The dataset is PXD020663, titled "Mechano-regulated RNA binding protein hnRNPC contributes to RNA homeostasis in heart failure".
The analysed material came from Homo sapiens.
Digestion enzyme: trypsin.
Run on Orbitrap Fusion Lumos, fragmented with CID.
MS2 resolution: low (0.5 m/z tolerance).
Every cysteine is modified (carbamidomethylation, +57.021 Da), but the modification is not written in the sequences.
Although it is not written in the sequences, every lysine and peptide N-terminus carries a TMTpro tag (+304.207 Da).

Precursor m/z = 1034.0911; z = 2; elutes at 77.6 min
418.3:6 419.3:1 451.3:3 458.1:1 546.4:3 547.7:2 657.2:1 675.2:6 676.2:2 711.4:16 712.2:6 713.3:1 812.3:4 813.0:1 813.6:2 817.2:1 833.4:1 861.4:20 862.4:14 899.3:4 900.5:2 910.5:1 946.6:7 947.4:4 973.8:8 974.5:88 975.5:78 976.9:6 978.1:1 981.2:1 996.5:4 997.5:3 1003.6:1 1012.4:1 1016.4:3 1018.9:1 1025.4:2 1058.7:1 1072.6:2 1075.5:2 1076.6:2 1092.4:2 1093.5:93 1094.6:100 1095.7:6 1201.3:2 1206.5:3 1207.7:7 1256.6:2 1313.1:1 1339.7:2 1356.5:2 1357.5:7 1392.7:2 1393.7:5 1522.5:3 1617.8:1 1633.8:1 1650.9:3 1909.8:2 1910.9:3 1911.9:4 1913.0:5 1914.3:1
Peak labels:
- 451.3: y1
- 711.4: y3
- 812.3: y4
- 899.3: y5
- 996.5: y6
- 1093.5: y7
- 1206.5: y8
- 418.3: b1
- 546.4: b2
- 675.2: b3
- 861.4: b4
- 974.5: b5
- 1076.6: y7-NH3
- 946.6: a5
- 419.3: b1 iso1
- 676.2: b3 iso1
- 712.2: y3 iso1
- 862.4: b4 iso1
- 997.5: y6 iso1
Candidates:
- IQEWIPPSTPYK (0.99)
Modified residues: only the fixed ones | Monoisotopic mass: 2066.1698 Da | Share of listed intensity explained: 50% | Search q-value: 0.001 | Source protein: NADH dehydrogenase [ubiquinone] 1 alpha subcomplex subunit 12 (NDUFA12, Q9UI09) | Location: 134-145 | Species: Homo sapiens | Neutral mass: 2066.168 Da | Residues the ladder does not order: P10-Y11